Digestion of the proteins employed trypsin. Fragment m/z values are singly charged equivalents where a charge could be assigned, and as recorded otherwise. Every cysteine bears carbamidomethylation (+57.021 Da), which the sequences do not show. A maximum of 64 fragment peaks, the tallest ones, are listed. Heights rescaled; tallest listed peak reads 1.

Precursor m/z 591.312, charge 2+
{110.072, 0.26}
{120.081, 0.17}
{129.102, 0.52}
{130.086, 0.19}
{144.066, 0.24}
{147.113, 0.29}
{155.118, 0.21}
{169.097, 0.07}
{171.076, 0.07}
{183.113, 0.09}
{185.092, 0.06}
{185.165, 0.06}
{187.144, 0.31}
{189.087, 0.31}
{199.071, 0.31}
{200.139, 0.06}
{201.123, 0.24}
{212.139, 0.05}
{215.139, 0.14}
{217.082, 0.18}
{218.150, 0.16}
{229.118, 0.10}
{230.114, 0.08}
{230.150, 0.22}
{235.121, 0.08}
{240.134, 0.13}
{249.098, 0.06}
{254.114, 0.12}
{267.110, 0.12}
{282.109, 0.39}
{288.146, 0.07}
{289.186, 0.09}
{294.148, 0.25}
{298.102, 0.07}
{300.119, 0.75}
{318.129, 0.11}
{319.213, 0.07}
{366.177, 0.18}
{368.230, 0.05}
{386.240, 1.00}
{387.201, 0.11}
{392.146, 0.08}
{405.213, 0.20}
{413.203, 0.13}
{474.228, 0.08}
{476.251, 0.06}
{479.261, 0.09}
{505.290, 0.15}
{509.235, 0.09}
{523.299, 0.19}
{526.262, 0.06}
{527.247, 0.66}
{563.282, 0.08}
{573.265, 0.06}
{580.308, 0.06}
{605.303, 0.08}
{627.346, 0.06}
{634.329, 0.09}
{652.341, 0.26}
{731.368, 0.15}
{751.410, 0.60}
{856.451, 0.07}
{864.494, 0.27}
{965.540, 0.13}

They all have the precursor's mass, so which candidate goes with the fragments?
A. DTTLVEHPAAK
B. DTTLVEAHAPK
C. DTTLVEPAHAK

It's A: DTTLVEHPAAK.

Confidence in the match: 99%
Fragment ions:
| m/z | ion |
|---|---|
| 110.072 | imm. H |
| 129.102 | y1-H2O |
| 130.086 | y1-NH3 |
| 147.113 | y1 |
| 169.097 | internal PA |
| 187.144 | internal TL-CO |
| 189.087 | a2 |
| 199.071 | b2-H2O |
| 200.139 | y2-H2O |
| 201.123 | y2-NH3 |
| 215.139 | internal TL |
| 217.082 | b2 |
| 218.150 | y2 |
| 229.118 | internal VE |
| 240.134 | internal PAA |
| 249.098 | internal EH-H2O |
| 267.110 | internal EH |
| 289.186 | y3 |
| 300.119 | b3-H2O |
| 318.129 | b3 |
| 366.177 | internal VEH |
| 368.230 | y4-H2O |
| 386.240 | y4 |
| 413.203 | b4-H2O |
| 479.261 | internal LVEH |
| 523.299 | y5 |
| 634.329 | y6-H2O |
| 652.341 | y6 |
| 751.410 | y7 |
| 864.494 | y8 |
| 965.540 | y9 |